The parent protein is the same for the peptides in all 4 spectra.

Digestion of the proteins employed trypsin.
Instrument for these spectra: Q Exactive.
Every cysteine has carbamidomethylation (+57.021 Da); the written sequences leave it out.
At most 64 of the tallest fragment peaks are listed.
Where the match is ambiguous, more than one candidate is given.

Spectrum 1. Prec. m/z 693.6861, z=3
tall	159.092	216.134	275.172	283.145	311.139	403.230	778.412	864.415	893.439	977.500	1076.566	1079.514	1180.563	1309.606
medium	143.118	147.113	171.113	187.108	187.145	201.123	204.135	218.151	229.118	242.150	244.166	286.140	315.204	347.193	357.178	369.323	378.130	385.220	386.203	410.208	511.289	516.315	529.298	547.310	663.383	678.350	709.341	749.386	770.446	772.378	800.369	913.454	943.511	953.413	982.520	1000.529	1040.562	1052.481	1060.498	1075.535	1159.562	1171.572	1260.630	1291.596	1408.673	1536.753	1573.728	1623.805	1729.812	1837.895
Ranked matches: {"AGIDVSKVETWDDFIQAGK": "99%"}
Ions assigned: y1 147.113, y2 204.135, y3 275.172, y4 403.230, y5 516.315, y6 663.383, y7 778.412, y8 893.439, y9 1079.514, y10 1180.563, y11 1309.606, y12 1408.673, y14 1623.805, y16 1837.895, b3 242.150, b4 357.178, b8 770.446, b10 1000.529, y2-17 187.108, y4-18 385.220, y4-17 386.203, y11-18 1291.596, b10-18 982.520, int(GI-28) 143.118, int(GI) 171.113, int(ID-28) 201.123, int(SK) 216.134, int(ID) 229.118, int(GID) 286.140, int(VSK) 315.204, int(DDF) 378.130, imm W 159.092
Looks chimeric with: FYVIDAMSIAEK/2 at m/z 693.85, with b2 311.139, y3 347.193, b3 410.208, y5 547.310, y6 678.350, y7 749.386, y8 864.415, y9 977.500, y10 1076.566

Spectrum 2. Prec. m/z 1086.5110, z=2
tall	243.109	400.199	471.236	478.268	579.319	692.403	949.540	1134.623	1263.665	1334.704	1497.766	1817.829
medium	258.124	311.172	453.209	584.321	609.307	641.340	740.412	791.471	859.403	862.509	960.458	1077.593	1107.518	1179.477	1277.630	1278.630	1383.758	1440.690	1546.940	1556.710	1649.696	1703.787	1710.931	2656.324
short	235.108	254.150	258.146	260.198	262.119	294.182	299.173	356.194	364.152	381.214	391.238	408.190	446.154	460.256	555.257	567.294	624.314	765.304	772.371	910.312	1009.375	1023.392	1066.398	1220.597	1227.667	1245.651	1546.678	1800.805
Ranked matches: {"GNAINFDYGLFTSYMPSFK": "99%"}
Ions assigned: y2 294.182, y3 381.214, y4 478.268, y5 609.307, y6 772.371, y7 859.403, y8 960.458, y9 1107.518, y10 1220.597, y11 1277.630, y12 1440.690, b3 243.109, b4 356.194, y4-18 460.256, b5-17 453.209, b14-17 1546.678, int(NAI) 299.173

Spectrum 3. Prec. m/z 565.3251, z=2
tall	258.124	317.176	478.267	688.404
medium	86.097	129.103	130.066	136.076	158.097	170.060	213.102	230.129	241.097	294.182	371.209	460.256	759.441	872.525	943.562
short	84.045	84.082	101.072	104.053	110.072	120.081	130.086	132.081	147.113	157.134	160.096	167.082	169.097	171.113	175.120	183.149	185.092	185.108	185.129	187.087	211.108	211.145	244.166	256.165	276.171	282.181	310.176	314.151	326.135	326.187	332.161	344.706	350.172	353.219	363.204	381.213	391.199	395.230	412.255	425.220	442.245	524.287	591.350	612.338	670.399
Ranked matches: {"WAIAPLPSFK": "99%"}
Ions assigned: y1 147.113, y2 294.182, y3 381.213, y4 478.267, y5 591.350, y6 688.404, y6(2+) 344.706, y7 759.441, y8 872.525, y9 943.562, b2 258.124, b3 371.209, b4 442.245, y1-18 129.103, y1-17 130.086, y2-18 276.171, y3-18 363.204, y4-18 460.256, y6-18 670.399, a2 230.129, int(AI-28) 157.134, int(PS-18) 167.082, int(AP) 169.097, int(PL-28) 183.149, int(PS) 185.092, int(AI) 185.129, int(PL) 211.145, int(AIA) 256.165, int(IAP) 282.181, int(PSF-18) 314.151, int(PSF) 332.161, int(AIAP) 353.219, int(PLPS) 395.230, imm K-17 84.082, imm L/I 86.097, imm F 120.081

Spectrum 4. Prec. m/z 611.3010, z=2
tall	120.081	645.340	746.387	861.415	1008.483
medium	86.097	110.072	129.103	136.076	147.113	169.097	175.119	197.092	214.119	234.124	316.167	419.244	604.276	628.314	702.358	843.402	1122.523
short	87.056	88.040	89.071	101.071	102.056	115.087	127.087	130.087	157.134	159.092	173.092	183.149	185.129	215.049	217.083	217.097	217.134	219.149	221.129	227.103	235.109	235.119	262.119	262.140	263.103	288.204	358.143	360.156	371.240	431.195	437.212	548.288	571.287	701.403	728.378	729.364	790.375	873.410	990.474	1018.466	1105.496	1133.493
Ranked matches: {"VNFDTPEMLR": "99%"}
Ions assigned: y1 175.119, y2 288.204, y3 419.244, y4 548.288, y5 645.340, y6 746.387, y7 861.415, y8 1008.483, y9 1122.523, b2 214.119, y5-17 628.314, y6-18 728.378, y6-17 729.364, y7-18 843.402, y8-18 990.474, y9-17 1105.496, b2-17 197.092, int(DT) 217.083, int(PE) 227.103, int(NF-28) 234.124, int(FD-28) 235.109, int(NF) 262.119, int(FD) 263.103, int(PEM) 358.143, imm L/I 86.097, imm N 87.056, imm D 88.040, imm E 102.056, imm F 120.081

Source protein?
ABC transporter, solute-binding protein (FUT82_03110, A0A0B7GVX3, Treponema phagedenis).

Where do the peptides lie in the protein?
AGIDVSKVETWDDFIQAGK (164-182), VNFDTPEMLR (224-233), WAIAPLPSFK (290-299), GNAINFDYGLFTSYMPSFK (337-355).

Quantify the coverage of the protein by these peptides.
The coverage comes to 58 of 429 residues, or 14%.